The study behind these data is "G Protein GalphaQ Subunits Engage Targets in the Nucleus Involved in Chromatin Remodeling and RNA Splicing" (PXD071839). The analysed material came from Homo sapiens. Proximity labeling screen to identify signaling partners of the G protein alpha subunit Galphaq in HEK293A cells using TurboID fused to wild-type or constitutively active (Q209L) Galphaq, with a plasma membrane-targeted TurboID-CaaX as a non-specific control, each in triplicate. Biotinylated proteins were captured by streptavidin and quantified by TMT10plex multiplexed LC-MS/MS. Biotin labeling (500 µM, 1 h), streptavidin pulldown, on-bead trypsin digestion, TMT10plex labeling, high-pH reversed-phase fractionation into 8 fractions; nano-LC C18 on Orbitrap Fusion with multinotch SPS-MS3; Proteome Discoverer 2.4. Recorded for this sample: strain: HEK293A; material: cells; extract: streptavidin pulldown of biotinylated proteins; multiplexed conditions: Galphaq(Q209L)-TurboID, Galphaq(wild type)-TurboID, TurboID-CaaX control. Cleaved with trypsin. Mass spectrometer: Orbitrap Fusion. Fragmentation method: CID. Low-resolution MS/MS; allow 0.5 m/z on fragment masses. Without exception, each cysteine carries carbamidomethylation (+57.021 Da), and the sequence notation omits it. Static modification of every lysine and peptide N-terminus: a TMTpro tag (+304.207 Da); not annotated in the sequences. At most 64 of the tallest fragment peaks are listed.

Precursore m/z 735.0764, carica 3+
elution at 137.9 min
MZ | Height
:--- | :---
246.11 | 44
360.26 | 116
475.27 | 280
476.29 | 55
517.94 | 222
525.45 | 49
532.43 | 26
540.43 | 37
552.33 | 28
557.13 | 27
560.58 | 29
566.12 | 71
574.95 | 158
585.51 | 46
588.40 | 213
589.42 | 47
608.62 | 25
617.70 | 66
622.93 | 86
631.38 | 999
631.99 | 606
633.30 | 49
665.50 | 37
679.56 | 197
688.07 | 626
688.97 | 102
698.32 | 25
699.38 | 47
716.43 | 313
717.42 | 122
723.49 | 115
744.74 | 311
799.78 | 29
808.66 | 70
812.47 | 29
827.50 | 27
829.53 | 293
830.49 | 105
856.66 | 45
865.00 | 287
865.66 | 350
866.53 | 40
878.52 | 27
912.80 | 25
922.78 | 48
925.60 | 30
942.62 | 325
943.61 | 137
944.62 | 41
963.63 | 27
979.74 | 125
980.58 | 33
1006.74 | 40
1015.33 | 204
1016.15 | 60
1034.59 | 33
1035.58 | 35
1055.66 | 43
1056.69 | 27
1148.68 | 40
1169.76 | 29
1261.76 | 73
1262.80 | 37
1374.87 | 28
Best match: NLTTDNANILLQIDNAR
Est. probability: 99%
Theoretical neutral mass: 2202.1929 Da
Share of listed intensity explained: 71%
Cleavages seen: 12 of 16
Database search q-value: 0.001
Protein match: Keratin, type I cytoskeletal 10 (KRT10, P13645)
Location: 212-228
Species: Homo sapiens
Neutral mass: 2202.207 Da
Stretches of unproven order: N1-L2, T3-N6
What each peak is: y2+ (246.11), y3+ (360.26), y4+ (475.27), y5+ (588.40), y6+ (716.43), y7+ (829.53), y8+ (942.62), y9+ (1055.66), y10+ (1169.76), y10++ (585.51), b2+ (532.43), b6+ (963.63), b7+ (1034.59), b7++ (517.94), b8+ (1148.68), b8++ (574.95), b9+ (1261.76), b9++ (631.38), b10+ (1374.87), b10++ (688.07), b11++ (744.74), b12++ (808.66), b13++ (865.00), b14++ (922.78), b15++ (979.74), b16++ (1015.33), y6-NH3+ (699.38), y7-NH3+ (812.47), y8-NH3+ (925.60), y15-H2O++ (827.50), y4+ isotope (476.29), y5+ isotope (589.42), y6+ isotope (717.42), y7+ isotope (830.49), y8+ isotope (943.61), y9+ isotope (1056.69), b9+ isotope (1262.80)